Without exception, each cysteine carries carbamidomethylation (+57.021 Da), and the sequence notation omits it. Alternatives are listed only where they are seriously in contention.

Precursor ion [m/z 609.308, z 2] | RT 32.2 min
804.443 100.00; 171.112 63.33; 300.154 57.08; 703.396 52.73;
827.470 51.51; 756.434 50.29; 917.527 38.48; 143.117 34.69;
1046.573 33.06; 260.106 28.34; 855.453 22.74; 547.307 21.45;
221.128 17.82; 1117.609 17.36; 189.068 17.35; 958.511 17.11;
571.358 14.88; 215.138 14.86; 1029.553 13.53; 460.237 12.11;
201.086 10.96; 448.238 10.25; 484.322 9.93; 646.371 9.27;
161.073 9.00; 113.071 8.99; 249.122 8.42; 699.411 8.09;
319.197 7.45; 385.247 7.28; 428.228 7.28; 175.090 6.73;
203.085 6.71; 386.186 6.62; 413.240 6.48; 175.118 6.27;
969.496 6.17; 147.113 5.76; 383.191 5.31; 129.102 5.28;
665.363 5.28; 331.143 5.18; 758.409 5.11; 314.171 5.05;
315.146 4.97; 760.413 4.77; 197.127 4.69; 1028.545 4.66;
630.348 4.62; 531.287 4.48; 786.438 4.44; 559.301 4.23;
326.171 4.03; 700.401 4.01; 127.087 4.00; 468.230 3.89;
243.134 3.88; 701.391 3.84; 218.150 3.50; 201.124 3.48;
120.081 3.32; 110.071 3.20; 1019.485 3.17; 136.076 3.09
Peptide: GMAMAGQSPVLR (confident, 99%)
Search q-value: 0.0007
Taxon: Homo sapiens
Neutral mass: 1216.601 Da
Order taken from the database: G1-M2, P9-L11
Interpreted peaks:
161.073	a2
175.118	y1
189.068	b2
260.106	b3
331.143	internal-AMAG
484.322	y4
571.358	y5
699.411	y6
756.434	y7
827.470	y8
958.511	y9
1029.553	y10

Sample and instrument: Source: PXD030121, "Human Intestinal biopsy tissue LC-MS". This sample is of Homo sapiens origin. Sample conditions: material: colon biopsy tissue; clinical group: severe ulcerative colitis; treatment: none (no infliximab history). The peptides result from digestion with trypsin. For these measurements the instrument was Orbitrap Exploris 480 and fragmentation was done by HCD.